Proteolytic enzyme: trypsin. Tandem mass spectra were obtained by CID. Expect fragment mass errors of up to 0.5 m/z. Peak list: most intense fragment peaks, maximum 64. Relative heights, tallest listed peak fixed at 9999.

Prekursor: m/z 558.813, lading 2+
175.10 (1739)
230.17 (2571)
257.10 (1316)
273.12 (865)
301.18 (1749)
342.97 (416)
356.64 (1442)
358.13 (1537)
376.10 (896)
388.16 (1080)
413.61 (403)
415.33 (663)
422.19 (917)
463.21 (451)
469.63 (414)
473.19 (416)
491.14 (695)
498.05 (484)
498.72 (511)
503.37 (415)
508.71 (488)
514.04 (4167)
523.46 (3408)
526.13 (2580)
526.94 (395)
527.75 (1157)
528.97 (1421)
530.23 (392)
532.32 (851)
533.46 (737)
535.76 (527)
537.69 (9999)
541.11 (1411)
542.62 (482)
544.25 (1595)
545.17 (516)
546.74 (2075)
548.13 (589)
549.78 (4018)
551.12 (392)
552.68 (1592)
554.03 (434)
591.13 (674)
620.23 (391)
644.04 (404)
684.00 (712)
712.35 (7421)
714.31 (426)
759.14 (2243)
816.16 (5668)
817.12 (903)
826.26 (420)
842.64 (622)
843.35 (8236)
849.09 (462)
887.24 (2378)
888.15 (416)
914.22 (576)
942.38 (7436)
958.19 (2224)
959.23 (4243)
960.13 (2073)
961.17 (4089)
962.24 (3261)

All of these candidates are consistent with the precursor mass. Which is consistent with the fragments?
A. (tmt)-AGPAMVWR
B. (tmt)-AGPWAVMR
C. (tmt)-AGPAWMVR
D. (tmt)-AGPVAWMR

C, that is, (tmt)-AGPAWMVR.

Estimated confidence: confident, 99%
Marked peaks: 175.10: y1, 591.13: y4, 759.14: y6, 816.16: y7, 301.18: b1, 358.13: b2, 526.13: b4, 712.35: b5, 843.35: b6, 942.38: b7, 257.10: y2-NH3, 388.16: y3-NH3, 273.12: a1, 549.78: p-H2O 2+, 526.94: b4 13C, 817.12: y7 13C